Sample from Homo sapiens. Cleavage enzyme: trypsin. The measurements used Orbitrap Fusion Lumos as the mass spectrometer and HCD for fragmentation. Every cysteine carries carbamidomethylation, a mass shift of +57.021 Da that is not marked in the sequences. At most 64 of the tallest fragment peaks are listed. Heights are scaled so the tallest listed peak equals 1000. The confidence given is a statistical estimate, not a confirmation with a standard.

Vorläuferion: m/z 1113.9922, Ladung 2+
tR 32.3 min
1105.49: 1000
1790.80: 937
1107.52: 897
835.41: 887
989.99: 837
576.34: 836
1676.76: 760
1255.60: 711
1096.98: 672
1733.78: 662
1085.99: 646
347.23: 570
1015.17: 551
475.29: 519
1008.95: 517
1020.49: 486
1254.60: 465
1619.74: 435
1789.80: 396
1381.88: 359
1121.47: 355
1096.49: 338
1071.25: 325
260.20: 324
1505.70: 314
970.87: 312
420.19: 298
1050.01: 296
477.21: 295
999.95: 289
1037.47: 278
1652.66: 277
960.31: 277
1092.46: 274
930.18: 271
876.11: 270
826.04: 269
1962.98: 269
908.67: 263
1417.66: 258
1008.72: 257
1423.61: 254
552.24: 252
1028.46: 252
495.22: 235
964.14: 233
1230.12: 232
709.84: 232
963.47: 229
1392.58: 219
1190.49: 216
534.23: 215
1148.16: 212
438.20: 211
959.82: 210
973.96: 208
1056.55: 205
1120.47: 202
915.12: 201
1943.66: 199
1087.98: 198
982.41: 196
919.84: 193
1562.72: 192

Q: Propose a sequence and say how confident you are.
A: GPGPEGGGGGSYFSGQGSDTGASLK
P(correct): 0.99

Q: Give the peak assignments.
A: y(2) (260.20), y(3) (347.23), y(5) (475.29), y(6) (576.34), y(9) (835.41), y(10) (963.47), y(11) (1020.49), y(12) (1107.52), y(13) (1254.60), y(14) (1417.66), y(20) (1789.80), b(5) (438.20), b(6) (495.22), b(7) (552.24), b(13) (1120.47), b(16) (1392.58), b(5)-H2O (420.19), b(6)-H2O (477.21), b(7)-H2O (534.23), precursor-NH3++ (1105.49), y(13) isotope (1255.60)

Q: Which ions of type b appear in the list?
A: b5, b6, b7, b13 and b16.

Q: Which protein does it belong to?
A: Transcription factor JunB (JUNB, P17275), residues 57 to 81.